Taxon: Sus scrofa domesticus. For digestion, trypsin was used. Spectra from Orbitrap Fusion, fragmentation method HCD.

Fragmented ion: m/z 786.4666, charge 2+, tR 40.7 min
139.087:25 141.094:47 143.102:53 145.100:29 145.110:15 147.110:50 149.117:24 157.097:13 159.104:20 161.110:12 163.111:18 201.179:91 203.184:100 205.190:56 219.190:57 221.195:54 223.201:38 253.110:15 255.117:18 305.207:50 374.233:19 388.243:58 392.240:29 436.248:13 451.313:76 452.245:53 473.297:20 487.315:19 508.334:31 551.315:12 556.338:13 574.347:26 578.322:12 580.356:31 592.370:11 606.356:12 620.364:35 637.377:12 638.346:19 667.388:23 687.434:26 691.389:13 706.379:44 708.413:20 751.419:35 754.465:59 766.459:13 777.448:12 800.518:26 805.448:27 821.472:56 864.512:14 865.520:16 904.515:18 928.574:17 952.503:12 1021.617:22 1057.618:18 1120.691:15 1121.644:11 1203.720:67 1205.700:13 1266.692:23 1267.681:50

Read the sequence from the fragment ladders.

Since the precursor at m/z 786.4666 has charge 2+, its neutral mass is 1570.919 Da.

y ions read from the C-terminal end; the starting point is water plus a proton (19.018):
y1 451.313: +432.295 = K(+304.21)
y2 580.356: +129.043 = E
y3 708.413: +128.057 = Q
y 1021.617: +313.204 = an unread stretch
y 1120.691: +99.074 = V
Last y -> MH+ (whole peptide): 451.23 = M(+15.99) with the terminal +304.21

We read the b series from the N-terminus, starting from a proton (1.007):
b1 452.245: +451.238 = M(+15.99) with the terminal +304.21
b2 551.315: +99.070 = V
b3 638.346: +87.031 = S
b4 751.419: +113.073 = L/I
b5 864.512: +113.093 = L/I
How far from the last b ion to MH+ minus water? 689.40 = an unread stretch

Sequence matched: (itraq8)-M(ox)VSLLQEK(itraq8) (theoretical mass 1570.921 Da). The ladders do not distinguish L from I.

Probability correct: 0.99
Peak labels: y1 (451.313) | b1 (452.245) | b2-CH4SO (487.315) | b2 (551.315) | b3-CH4SO (574.347) | y2 (580.356) | b3 (638.346) | b4-CH4SO (687.434) | y3-NH3 (691.389) | y3 (708.413) | b4 (751.419) | parent-CH4SO++ (754.465) | parent-H2O++ (777.448) | b5-CH4SO (800.518) | b5 (864.512) | b6-CH4SO (928.574) | y6 (1021.617) | b7-CH4SO (1057.618) | y7 (1120.691)